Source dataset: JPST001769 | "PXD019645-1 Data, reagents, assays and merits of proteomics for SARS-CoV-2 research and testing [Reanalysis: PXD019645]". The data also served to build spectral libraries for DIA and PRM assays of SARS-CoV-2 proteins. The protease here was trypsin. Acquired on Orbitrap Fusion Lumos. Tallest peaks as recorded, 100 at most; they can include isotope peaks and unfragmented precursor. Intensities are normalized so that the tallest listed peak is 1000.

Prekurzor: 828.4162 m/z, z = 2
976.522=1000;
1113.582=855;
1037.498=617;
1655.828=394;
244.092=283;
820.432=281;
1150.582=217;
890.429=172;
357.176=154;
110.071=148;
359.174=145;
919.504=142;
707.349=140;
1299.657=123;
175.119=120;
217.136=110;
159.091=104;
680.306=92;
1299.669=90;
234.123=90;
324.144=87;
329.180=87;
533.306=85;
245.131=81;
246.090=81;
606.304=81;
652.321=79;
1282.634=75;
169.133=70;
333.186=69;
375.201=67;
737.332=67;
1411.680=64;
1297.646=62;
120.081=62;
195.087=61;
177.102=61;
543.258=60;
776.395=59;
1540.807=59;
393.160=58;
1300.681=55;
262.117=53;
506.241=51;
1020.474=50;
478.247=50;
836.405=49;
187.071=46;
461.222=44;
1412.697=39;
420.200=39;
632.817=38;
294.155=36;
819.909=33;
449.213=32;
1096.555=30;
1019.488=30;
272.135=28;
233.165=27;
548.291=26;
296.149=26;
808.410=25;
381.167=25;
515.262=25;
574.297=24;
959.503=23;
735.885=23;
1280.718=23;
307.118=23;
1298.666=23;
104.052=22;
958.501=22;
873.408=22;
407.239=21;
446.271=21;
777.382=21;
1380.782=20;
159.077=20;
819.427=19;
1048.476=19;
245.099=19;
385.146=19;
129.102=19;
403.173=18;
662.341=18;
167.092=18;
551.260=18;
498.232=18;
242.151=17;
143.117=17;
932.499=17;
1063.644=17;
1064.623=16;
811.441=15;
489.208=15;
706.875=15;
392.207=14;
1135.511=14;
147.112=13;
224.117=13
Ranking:
- DAGLWHGVLTSVMNR, secure
Modified residues: none
Chemical formula: C72H114N22O21S
Monoisotopic mass: 1654.8250 Da
Precursor mass error: -4.3 ppm
Bonds covered: 12 of 14
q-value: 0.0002
Order taken from the database: S11-V12, M13-N14
Marked peaks: y1 = 175.119, y3 = 420.200, y5 = 606.304, y6 = 707.349, y7 = 820.432, y8 = 919.504, y9 = 976.522, y10 = 1113.582, y11 = 1299.657, y12++ = 706.875, y14 = 1540.807, b2 = 187.071, b3 = 244.092, b4 = 357.176, b5 = 543.258, b6 = 680.306, b7 = 737.332, b8 = 836.405, y2-NH3 = 272.135, y3-NH3 = 403.173, y9-H2O = 958.501, y9-NH3 = 959.503, y10-NH3 = 1096.555, y10-H2O++ = 548.291, y11-NH3 = 1282.634, a2 = 159.077, a4 = 329.180, a5 = 515.262, a6 = 652.321, a8 = 808.410, precursor-NH3++ = 819.909, precursor = 1655.828, int HG-CO = 167.092, int HG = 195.087, int AGL = 242.151, int MN = 246.090, int HGV = 294.155, int WH-CO = 296.149, int WH = 324.144, int WHG = 381.167, int HGVL = 407.239, M immonium = 104.052, H immonium = 110.071, W immonium = 159.091